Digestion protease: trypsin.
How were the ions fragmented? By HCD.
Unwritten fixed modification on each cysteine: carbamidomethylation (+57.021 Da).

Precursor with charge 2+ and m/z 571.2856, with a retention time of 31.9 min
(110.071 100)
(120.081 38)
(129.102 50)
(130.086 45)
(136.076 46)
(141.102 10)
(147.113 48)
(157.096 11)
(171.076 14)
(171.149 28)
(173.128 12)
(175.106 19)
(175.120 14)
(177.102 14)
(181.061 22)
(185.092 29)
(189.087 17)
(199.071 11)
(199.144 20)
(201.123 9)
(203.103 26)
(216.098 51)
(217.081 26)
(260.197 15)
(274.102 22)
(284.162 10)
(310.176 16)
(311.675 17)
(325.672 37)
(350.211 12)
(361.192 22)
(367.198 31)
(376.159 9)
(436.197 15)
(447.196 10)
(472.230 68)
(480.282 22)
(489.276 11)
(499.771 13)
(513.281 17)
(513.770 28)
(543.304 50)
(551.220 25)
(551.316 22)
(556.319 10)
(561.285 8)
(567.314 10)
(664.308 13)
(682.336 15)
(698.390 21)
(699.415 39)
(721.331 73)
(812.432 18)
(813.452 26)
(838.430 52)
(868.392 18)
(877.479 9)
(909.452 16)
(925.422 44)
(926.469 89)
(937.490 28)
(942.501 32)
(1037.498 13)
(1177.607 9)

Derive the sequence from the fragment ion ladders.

The neutral mass calculated from the precursor m/z 571.2856 and charge 2+ is 1140.557 Da.

y ladder, starting at 19.018 for water plus a proton, read from the C-terminus:
y1 147.113: +128.095 = K
y2 310.176: +163.063 = Y
y3 367.198: +57.022 = G
y4 480.282: +113.084 = L/I
y5 551.316: +71.034 = A
y6 698.390: +147.074 = F
y7 812.432: +114.042 = N
y8 926.469: +114.037 = N
From the final y ion to the full peptide (MH+): 215.09 = possibly N + T, or Q + S (order not shown)

So far the sequence reads [215.09]NNFALGYK, with masses in place of the unread parts. Each L may be isoleucine.

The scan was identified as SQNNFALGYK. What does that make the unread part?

SQ weighs 215.091, for the gap of 215.09.
Whole peptide: calculated 1140.556 Da, measured 1140.557.

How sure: 99%
Peak labels: 120.08 = immonium F, 129.10 = y1-H2O, 130.09 = y1-NH3, 136.08 = immonium Y, 147.11 = y1, 199.07 = b2-NH3, 216.10 = b2, 310.18 = y2, 367.20 = y3, 376.16 = internal-NNF, 447.20 = internal-NNFA, 480.28 = y4, 551.32 = y5, 698.39 = y6, 812.43 = y7, 909.45 = y8-NH3, 926.47 = y8, 1037.50 = y9-NH3